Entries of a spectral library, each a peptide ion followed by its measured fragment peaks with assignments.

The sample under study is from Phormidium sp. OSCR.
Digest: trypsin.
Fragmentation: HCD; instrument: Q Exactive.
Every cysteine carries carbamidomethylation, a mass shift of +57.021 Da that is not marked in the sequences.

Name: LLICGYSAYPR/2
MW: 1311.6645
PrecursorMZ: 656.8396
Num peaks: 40
96.903 7
101.071 7
102.055 7
120.081 46
129.102 16
131.118 12
136.075 36 imm Y
159.092 10
173.128 8
175.119 24 y1
185.165 14
199.180 100 a2
201.123 10
213.086 16
213.160 7
227.175 99 b2
233.165 50
245.112 8
261.159 18
272.172 22 y2
274.121 21 int. IC
320.125 11
331.143 9 int. ICG
334.199 9
340.258 7 b3
433.207 8
435.234 8 y3
442.277 15
452.262 8
487.212 9 y8^2+
506.270 9 y4
543.755 7 y9^2+
593.304 28 y5
667.387 66
756.366 16 y6
813.388 67 y7
879.468 23
973.417 86 y8
1051.512 10
1086.500 43 y9
Certainty: probable
Also possible: LIICGYSAYPR - outside chance

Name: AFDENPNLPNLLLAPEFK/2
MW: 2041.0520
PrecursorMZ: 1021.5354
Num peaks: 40
175.118 16
191.117 14 a2
212.102 31 int. NP
219.112 10 b2
227.102 10 int. PE
228.134 11 int. NL
244.092 13 int. EN
245.076 16 int. DE
294.180 28 y2
325.186 29 int. PNL
334.138 28 b3
359.118 26 int. DEN
374.169 10 int. PEF
392.144 8 int. FDE
430.156 7
438.270 9 int. LPNL
463.182 11 b4
520.275 94 y4
560.200 9 b5-NH3
577.225 10 b5
591.313 49 y5
622.389 14 int. PNLLLA
684.352 8
704.397 18 y6
817.479 13 y7
884.368 11 b8-NH3
901.396 19 b8
946.570 14
987.560 14
988.562 18
1141.657 100 y10
1157.662 15
1158.669 21
1244.685 18
1245.697 36
1254.739 15 y11
1357.778 12
1358.785 18
1465.839 64 y13
1528.869 8
Certainty: secure

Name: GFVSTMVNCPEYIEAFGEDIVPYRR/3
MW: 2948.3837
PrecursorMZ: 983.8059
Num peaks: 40
205.097 36 b2
259.143 10
270.144 6
302.116 10
304.165 24 b3
330.143 6
336.136 5
342.178 4
373.186 7 b4-H2O
375.166 6
391.198 10 b4
435.207 5
456.224 5
474.233 10 b5-H2O
506.205 4
574.308 11 y4-NH3
587.264 12
591.335 6 y4
605.273 9 b6-H2O
623.283 7 b6
661.847 5 y11^2+
803.486 24 y6
864.439 11 y14^2+
918.511 5 y7
977.486 62 y16^2+
1057.501 39 y17^2+
1106.009 9 y18-NH3^2+
1114.522 100 y18^2+
1164.057 80 y19^2+
1169.542 4
1229.582 53 y20^2+
1231.054 9
1280.108 32 y21^2+
1281.576 6
1305.616 14
1315.112 7 y22-NH3^2+
1322.691 6 y11
1323.617 63 y22^2+
1373.158 7 y23^2+
1508.675 5
Certainty: secure

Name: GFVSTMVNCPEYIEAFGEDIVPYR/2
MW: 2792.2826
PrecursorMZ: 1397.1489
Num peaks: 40
199.768 4
205.096 7 b2
275.080 4 int. NC
302.114 5
304.164 8 b3
336.136 4
342.179 4
375.163 4
391.198 5 b4
418.205 7 y3-NH3
435.234 100 y3
456.223 5
474.232 8 b5-H2O
506.205 4
534.301 22 y4
587.262 12
588.257 5
605.271 13 b6-H2O
623.282 9 b6
647.385 18 y5
686.327 7
704.343 7 b7-H2O
722.349 6 b7
762.416 10 y6
948.474 28 y8
979.407 6 b9-NH3
996.419 10 b9
1095.543 19 y9
1166.577 23 y10
1295.618 31 y11
1408.704 16 y12
1571.766 12 y13
1700.807 4 y14
1797.859 79 y15
1957.892 26 y16
1959.837 5
2071.940 37 y17
2073.899 12
2171.006 15 y18
2302.037 4 y19
Certainty: secure